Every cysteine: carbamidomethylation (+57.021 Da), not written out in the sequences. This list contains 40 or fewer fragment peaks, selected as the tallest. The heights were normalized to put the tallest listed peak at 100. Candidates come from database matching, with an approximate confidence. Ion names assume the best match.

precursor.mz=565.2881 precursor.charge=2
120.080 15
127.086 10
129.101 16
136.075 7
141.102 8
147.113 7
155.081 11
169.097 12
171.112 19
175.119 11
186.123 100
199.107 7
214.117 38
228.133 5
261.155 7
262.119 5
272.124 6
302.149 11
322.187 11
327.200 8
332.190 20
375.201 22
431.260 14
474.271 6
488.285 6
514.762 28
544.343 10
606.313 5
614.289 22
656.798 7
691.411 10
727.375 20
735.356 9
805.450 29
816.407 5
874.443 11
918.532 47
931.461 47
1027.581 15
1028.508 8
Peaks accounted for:
- y(7), 931.46
- y(8) 2+, 514.76
- y(4), 614.29
- y(5), 727.38
- a(2), 171.11
- imm(F), 120.08
- y(6), 874.44
- y(1), 175.12
- y(2), 322.19
- int. PGF, 302.15
- y(8), 1028.51
- imm(Y), 136.08
- b(2), 199.11
- a(3), 228.13
Call: TPGFLYEFR
Est. probability: 99%
Other candidates: none
Chemical formula: C55H76N12O14
Mass error: +1.1 ppm
Explained intensity: 34%
Bonds covered: 7 of 8
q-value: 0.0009
Residues the ladder does not order: Y6-E7

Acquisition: The sample originates from Caenorhabditis elegans. The sample: material: embryos; treatment: heat stress (26 °C); extract: GFP-Trap immunoprecipitation. Proteins were digested with trypsin. Spectra were acquired by HCD fragmentation; the instrument was Orbitrap Exploris 480.